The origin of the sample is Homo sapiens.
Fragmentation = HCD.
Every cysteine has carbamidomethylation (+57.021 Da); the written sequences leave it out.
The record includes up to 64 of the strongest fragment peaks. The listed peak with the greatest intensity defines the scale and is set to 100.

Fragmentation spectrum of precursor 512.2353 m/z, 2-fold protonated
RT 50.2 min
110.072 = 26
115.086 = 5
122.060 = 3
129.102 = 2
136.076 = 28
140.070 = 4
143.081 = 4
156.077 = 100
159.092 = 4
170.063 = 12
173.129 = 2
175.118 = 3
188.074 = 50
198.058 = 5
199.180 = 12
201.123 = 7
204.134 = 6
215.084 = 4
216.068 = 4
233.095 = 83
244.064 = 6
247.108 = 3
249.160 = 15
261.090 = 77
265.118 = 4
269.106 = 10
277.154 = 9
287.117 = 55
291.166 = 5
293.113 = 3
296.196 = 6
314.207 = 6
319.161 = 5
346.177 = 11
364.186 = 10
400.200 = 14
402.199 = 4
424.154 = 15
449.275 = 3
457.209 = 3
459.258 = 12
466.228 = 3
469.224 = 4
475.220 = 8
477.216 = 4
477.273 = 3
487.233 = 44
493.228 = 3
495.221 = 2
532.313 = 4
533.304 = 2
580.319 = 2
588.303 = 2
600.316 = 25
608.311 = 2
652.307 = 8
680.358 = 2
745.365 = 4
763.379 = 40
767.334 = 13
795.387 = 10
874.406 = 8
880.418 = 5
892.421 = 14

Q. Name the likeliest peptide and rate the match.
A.
* MEYLSLMH	very strong, 99%

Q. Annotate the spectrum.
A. [(110.072, "immonium H"), (136.076, "immonium Y"), (156.077, "y1"), (173.129, "internal LS-28"), (201.123, "internal LS"), (233.095, "a2"), (249.160, "internal YL-28"), (261.090, "b2"), (265.118, "internal EY-28"), (269.106, "y2-18"), (277.154, "internal YL"), (287.117, "y2"), (293.113, "internal EY"), (296.196, "internal LSL-18"), (314.207, "internal LSL"), (346.177, "internal YLS-18"), (364.186, "internal YLS"), (400.200, "y3"), (424.154, "b3"), (469.224, "y4-18"), (477.273, "internal YLSL"), (487.233, "y4"), (493.228, "internal EYLS"), (600.316, "y5"), (745.365, "y6-18"), (763.379, "y6"), (874.406, "y7-18"), (892.421, "y7")]